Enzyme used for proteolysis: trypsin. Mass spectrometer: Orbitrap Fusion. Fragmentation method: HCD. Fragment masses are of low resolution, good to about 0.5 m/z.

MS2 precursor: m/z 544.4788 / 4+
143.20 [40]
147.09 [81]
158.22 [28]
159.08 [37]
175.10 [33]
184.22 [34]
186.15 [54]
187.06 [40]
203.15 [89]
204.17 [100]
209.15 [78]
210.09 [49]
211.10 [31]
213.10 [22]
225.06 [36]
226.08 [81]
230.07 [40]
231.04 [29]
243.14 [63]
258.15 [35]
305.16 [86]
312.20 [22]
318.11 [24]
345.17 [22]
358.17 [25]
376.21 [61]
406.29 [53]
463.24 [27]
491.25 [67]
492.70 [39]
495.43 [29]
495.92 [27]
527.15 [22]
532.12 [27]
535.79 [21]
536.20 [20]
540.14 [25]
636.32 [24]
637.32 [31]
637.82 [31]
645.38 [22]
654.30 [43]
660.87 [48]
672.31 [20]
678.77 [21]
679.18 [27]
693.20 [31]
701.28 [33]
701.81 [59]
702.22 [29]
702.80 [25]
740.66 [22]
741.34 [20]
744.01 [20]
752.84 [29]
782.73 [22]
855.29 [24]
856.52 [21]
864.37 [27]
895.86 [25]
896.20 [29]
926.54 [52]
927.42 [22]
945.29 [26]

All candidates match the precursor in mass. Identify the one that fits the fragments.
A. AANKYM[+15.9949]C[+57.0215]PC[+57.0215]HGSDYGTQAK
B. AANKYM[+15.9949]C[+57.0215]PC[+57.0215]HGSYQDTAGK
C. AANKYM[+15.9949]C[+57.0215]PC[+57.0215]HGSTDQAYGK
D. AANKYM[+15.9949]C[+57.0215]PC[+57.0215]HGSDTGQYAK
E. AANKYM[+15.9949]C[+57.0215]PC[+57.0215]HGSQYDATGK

Result: E, AANKYM[+15.9949]C[+57.0215]PC[+57.0215]HGSQYDATGK.

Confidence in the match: 0.99
Fragment matches:
  147.09 y1
  204.17 y2
  305.16 y3
  376.21 y4
  491.25 y5
  654.30 y6
  926.54 y9
  532.12 y10 2+
  660.87 y12 2+
  740.66 y13 2+
  896.20 y15 2+
  143.20 b2
  855.29 b7
  186.15 y2-H2O
  358.17 y4-H2O
  636.32 y6-H2O
  540.14 parent-H2O 4+
  927.42 y9 13C